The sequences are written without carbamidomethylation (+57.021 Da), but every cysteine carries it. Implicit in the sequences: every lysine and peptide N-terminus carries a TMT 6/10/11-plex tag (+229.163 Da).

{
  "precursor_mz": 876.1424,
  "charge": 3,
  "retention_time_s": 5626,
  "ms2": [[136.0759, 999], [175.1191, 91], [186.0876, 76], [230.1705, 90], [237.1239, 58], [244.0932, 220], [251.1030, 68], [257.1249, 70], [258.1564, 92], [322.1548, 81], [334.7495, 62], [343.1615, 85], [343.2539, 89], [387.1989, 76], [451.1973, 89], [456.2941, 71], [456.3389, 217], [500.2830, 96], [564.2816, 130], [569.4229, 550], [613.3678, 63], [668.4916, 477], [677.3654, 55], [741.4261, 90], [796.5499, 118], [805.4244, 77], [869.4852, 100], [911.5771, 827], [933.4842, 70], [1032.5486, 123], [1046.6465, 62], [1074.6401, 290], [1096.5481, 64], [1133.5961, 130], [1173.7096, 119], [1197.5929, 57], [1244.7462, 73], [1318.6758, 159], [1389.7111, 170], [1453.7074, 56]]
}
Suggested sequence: LLLVQDYVAGQTYQQILEM(+15.99)R - 0.99
Molecular formula: C115[13C]4H193N28[15N]O35S | Calculated monoisotopic mass: 2625.4039 Da | Bonds covered: 18 of 19 | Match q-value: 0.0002 | Observed mass: 2625.405 Da | Residues whose order the peaks leave open: G10-Q11
Fragment assignments: Y immonium = 136.0759, y1 = 175.1191, int. GQ = 186.0876, intact tag = 230.1705, int. QD = 244.0932, int. QQ = 257.1249, y2-CH4SO = 258.1564, y2 = 322.1548, int. VQD = 343.1615, b1 = 343.2539, y3-CH4SO = 387.1989, y3 = 451.1973, b2 = 456.3389, y4-CH4SO = 500.2830, y4 = 564.2816, b3 = 569.4229, y5-CH4SO = 613.3678, b4 = 668.4916, y5 = 677.3654, y6-CH4SO = 741.4261, b5 = 796.5499, y6 = 805.4244, y7-CH4SO = 869.4852, b6 = 911.5771, y7 = 933.4842, y8-CH4SO = 1032.5486, a7 = 1046.6465, b7 = 1074.6401, y8 = 1096.5481, y9-CH4SO = 1133.5961, b8 = 1173.7096, y9 = 1197.5929, b9 = 1244.7462, y11-CH4SO = 1318.6758, y12-CH4SO = 1389.7111, y12 = 1453.7074

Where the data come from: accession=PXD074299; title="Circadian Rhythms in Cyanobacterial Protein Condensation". Sample from Synechococcus elongatus PCC 7942 = FACHB-805. Recorded for this sample: strain: PCC 7942; time: dawn; extract: soluble supernatant fraction. Proteolytic enzyme: trypsin. Run on Orbitrap Fusion Lumos, fragmented with HCD.